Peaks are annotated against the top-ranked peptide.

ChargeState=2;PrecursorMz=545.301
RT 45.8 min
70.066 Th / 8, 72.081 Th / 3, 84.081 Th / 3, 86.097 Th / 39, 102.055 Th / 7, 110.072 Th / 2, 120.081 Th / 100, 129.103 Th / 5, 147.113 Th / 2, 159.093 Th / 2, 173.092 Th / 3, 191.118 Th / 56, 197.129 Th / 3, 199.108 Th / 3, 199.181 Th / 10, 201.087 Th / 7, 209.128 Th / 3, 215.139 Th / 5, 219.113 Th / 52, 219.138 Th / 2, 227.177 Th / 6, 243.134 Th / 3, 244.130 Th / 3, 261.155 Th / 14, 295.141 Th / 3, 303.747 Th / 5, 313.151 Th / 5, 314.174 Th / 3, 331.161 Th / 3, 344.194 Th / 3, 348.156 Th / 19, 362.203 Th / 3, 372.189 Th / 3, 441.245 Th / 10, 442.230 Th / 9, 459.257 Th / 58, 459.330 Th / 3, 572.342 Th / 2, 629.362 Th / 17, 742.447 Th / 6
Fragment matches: 147.113 is y1 +K, 261.155 is y2 +N, 362.203 is y3 +T, 459.257 is y4 +P, 572.342 is y5 +L, 629.362 is y6 +G, 742.447 is y7 +L, 219.113 is b2 +FA, 348.156 is b3 +E, 129.103 is y1-H2O, 244.130 is y2-NH3, 344.194 is y3-H2O, 441.245 is y4-H2O, 442.230 is y4-NH3, 191.118 is a2, 173.092 is internal AE-CO, 199.108 is internal PT, 201.087 is internal AE, 215.139 is internal EL-CO, 243.134 is internal EL, 295.141 is internal PTN-H2O, 313.151 is internal PTN, 314.174 is internal AEL, 70.066 is Imm-P, 84.081 is Imm-K-NH3, 86.097 is Imm-L/I, 102.055 is Imm-E, 120.081 is Imm-F
Ranking:
1) FAELGLPTNK (0.99)
Modifications: none
Protein's organism: Fructobacillus tropaeoli

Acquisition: The sample originates from Fructobacillus tropaeoli. Cell-free extract separated by SEC (Superdex 200) with ICP-MS detection of Se; main peak collected, reduced (DTT), alkylated (iodoacetamide), trypsin digested on filter; nanoLC C18 90 min gradient, Q Exactive HF MS/MS. The sample: strain: CRL 2034; material: cell-free extract; medium: MRSf; time: 24 h growth; extract: size-exclusion chromatography selenium peak fraction, trypsin digest. The digesting enzyme was trypsin. MS instrument: Q Exactive HF | fragmentation: HCD.